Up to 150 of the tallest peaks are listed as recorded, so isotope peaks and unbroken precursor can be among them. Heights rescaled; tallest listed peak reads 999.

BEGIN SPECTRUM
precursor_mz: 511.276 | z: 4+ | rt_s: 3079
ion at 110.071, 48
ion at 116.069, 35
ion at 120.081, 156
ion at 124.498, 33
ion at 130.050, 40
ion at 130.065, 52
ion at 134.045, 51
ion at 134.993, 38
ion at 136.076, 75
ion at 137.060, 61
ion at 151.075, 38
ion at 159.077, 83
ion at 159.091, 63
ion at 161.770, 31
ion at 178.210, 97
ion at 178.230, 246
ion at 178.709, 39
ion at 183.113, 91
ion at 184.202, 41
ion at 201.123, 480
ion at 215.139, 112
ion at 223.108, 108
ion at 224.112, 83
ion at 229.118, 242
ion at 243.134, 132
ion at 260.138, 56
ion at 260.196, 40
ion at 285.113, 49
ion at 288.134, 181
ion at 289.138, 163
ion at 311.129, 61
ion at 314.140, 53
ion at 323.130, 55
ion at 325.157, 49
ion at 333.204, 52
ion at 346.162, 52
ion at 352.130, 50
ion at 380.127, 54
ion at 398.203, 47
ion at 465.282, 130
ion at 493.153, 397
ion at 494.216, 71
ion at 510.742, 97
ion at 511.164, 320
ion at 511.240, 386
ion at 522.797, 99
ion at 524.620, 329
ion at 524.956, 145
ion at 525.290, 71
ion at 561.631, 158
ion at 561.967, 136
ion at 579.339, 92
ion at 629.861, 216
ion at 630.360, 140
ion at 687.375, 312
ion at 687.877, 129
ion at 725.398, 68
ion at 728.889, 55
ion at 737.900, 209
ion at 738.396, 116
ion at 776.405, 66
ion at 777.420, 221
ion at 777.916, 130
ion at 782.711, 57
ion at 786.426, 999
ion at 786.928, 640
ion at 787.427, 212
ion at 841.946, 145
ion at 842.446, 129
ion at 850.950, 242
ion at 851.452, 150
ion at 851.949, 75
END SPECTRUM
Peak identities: y7²⁺ 465.282 | y8²⁺ +D 522.797 | y9²⁺ +I 579.339 | y10²⁺ +T 629.861 | y11²⁺ +D 687.375 | y12²⁺ +T 737.900 | y13²⁺ +P 786.426 | y13³⁺ 524.620 | y14²⁺ +E 850.950 | b2 +ID 229.118 | y1-H2O 130.050 | y12-H2O²⁺ 728.889 | y13-H2O²⁺ 777.420 | y14-H2O²⁺ 841.946 | a2 201.123 | internal TI 215.139 | internal IE 243.134 | y13³⁺ M+1 524.956 | y13³⁺ M+2 525.290 | y10²⁺ M+1 630.360 | y11²⁺ M+1 687.877 | y12²⁺ M+1 738.396 | y13-H2O²⁺ M+1 777.916 | y13²⁺ M+1 786.928 | y13²⁺ M+2 787.427 | y14-H2O²⁺ M+1 842.446 | y14²⁺ M+1 851.452 | y14²⁺ M+2 851.949
Match: IDIEPTDTIDRIKERVE
Confidence: 0.99
PTMs: none; Elemental formula: C87H148N24O32; Theoretical neutral mass: 2041.0691 Da; Neutral mass: 2041.075 Da; Residues the ladder does not order: I1-D2, R11-E17

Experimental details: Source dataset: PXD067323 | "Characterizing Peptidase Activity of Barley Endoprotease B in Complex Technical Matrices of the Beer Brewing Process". Species listed for the study: Hordeum vulgare subsp. vulgare and Komagataella phaffii. Protease digestion: not performed. MS/MS on Orbitrap Fusion Lumos, fragmentation by HCD.